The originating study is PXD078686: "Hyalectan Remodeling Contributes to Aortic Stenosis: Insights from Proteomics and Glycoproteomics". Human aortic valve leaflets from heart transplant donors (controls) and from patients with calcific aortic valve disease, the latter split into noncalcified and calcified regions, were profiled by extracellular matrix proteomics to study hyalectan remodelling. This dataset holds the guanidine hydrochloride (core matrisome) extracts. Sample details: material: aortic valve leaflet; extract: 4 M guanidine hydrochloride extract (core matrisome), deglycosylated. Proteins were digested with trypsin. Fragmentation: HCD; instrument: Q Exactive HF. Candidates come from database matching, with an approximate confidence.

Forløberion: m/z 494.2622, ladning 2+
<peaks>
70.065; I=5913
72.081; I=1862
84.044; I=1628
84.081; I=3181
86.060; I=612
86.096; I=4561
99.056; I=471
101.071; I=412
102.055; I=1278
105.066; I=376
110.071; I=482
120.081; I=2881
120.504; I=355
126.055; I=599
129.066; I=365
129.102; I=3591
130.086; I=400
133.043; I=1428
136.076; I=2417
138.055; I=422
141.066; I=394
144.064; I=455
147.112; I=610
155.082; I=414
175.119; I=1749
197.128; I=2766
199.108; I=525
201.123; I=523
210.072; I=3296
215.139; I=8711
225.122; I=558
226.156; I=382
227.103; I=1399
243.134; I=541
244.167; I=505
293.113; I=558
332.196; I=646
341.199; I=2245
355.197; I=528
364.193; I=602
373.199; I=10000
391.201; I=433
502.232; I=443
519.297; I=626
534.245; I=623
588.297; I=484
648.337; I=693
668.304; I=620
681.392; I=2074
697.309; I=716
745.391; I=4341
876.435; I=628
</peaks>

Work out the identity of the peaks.
- imm. P, 70.065
- imm. E-H2O, 84.044
- imm. K-NH3, 84.081
- imm. L/I, 86.096
- a1, 102.055
- y1-H2O, 129.102
- y1-NH3, 130.086
- y1, 147.112
- internal PE-CO, 199.108
- a2, 215.139
- b2-H2O, 225.122
- y2-H2O, 226.156
- internal PE, 227.103
- b2, 243.134
- y2, 244.167
- y6-CH4SO++, 341.199
- internal PEK, 355.197
- y6-H2O++, 364.193
- y6++, 373.199
- y3, 391.201
- internal PEKM[+15.9949], 502.232
- y4, 519.297
- y5, 648.337
- y6-CH4SO, 681.392
- y6, 745.391

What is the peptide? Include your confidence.
ELPEKM[+15.9949]PK [0.99]

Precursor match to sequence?
Calculation gives m/z 494.2626, hence an error of -0.8 ppm.

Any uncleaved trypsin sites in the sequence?
n = 1; after K5.

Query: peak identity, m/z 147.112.
It is y1 at m/z 147.112: the last residue (K), charge 1+.